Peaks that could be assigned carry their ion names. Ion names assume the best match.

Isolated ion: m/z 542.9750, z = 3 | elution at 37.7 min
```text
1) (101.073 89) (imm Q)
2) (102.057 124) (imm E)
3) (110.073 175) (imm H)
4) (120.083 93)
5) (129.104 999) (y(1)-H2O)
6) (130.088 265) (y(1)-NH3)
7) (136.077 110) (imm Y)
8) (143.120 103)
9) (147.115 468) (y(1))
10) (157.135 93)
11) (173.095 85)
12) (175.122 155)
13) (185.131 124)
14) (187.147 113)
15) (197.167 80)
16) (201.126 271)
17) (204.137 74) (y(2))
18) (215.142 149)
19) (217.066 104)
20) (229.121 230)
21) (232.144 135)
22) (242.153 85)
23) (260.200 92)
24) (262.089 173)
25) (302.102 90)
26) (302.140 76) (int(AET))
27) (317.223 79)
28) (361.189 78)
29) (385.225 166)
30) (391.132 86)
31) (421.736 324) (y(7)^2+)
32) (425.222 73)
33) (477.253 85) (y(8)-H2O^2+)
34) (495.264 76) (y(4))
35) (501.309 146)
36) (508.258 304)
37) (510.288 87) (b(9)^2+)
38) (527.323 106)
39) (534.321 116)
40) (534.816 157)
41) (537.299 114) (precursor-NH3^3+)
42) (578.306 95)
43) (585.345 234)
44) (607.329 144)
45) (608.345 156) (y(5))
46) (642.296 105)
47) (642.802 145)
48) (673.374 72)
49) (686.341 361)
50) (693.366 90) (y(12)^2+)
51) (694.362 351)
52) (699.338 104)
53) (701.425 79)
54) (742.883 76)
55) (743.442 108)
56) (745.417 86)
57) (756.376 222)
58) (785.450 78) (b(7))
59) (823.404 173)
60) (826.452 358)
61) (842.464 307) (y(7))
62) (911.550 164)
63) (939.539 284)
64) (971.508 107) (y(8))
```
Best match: KLAETIEPHIQYGK [confident]
Modified residues: none; Formula: C74H119N19O22; Mass error: +15.6 ppm; Intensity explained: 36%; Cleavages seen: 7 of 13; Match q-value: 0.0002; From protein: Coproporphyrinogen III oxidase (hemG, A0AAW9K0S5); Taxon: Carnobacterium maltaromaticum; Precursor neutral mass: 1625.903 Da
Likely interfering peptide: RIDSLPSGLK, 2+, precursor 543.33. Ions: y(2) 260.20, y(3) 317.22, b(3) 385.23, y(5) 501.31, b(5) 585.35, y(7) 701.43, b(8) 826.45, b(9) 939.54

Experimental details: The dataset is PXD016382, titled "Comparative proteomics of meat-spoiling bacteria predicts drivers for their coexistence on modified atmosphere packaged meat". Peptides were generated by digestion with trypsin. Mass spectrometer Q Exactive HF-X, fragmentation HCD.